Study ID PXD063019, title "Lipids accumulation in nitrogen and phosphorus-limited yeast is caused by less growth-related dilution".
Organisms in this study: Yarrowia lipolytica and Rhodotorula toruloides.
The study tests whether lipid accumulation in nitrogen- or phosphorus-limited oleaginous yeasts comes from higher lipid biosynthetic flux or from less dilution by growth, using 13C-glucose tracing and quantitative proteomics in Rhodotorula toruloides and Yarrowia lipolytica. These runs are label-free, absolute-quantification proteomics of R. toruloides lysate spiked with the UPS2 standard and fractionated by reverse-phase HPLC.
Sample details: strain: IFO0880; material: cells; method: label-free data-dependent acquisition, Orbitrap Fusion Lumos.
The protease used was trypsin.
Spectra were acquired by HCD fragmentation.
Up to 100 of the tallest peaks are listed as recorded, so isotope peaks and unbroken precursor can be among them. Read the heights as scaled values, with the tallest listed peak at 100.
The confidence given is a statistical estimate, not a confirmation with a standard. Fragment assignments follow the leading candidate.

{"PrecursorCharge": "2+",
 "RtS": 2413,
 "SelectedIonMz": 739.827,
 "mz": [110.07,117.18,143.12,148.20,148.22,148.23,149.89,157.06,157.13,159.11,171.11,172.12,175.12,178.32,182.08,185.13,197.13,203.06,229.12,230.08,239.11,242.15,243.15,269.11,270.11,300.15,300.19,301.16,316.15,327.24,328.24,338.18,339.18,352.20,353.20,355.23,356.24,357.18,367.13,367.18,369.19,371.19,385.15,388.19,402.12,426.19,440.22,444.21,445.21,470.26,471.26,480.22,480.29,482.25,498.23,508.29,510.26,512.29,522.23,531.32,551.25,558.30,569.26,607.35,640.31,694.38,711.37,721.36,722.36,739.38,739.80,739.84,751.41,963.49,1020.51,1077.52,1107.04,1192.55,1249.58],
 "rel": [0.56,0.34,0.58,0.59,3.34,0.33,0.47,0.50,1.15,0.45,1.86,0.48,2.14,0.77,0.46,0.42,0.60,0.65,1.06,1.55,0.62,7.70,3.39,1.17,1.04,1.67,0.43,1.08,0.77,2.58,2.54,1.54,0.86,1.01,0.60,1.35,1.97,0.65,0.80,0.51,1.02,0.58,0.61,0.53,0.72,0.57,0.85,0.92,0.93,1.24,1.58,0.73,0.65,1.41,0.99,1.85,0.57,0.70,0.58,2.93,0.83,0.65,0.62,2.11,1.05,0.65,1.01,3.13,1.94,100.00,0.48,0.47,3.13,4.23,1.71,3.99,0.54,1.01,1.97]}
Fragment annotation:
- 175.12: y1 +R
- 531.32: y5
- 694.38: y6 +Y
- 751.41: y7 +G
- 963.49: y9 +PD
- 482.25: y9++
- 1020.51: y10 +G
- 1077.52: y11 +G
- 1192.55: y12 +D
- 1249.58: y13 +G
- 230.08: b2 +ND
- 402.12: b4 +GD
- 300.19: internal SIV
Match: NDGDGGPDGYGSIVR (99%)
Mods: none
Chemical formula: C60H91N19O25
Matched intensity: 13%
Backbone bonds with an ion: 9 of 14
Neutral mass: 1477.639 Da